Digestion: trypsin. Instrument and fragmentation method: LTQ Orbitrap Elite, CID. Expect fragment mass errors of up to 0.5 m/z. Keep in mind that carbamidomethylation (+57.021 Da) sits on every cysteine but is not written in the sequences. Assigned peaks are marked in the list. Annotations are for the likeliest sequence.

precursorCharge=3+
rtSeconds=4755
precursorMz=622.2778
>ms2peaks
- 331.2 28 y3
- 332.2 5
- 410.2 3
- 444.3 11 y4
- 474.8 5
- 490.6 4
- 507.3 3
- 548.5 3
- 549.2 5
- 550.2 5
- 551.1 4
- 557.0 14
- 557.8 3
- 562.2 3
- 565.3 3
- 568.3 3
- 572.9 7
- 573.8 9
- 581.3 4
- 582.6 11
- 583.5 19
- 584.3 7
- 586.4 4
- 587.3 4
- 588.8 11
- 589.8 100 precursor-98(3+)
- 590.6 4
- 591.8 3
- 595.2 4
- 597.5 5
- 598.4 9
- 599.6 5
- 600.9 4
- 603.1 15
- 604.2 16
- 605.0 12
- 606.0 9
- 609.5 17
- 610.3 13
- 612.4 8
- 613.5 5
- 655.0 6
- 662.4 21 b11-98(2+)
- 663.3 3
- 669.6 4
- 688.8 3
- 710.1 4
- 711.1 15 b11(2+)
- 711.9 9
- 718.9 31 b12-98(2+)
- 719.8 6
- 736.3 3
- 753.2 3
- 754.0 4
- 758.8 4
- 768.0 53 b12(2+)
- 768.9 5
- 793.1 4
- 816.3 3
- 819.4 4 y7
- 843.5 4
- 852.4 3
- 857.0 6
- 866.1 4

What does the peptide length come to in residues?
Peptide length = 15 residues.

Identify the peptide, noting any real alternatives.
  S[Phospho]LDRLDS[Phospho]VDM[Oxidation]LLPSK [firm, 99%]

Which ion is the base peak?
That peak, m/z 589.8, is precursor-98(3+): the whole peptide after loss of phosphoric acid.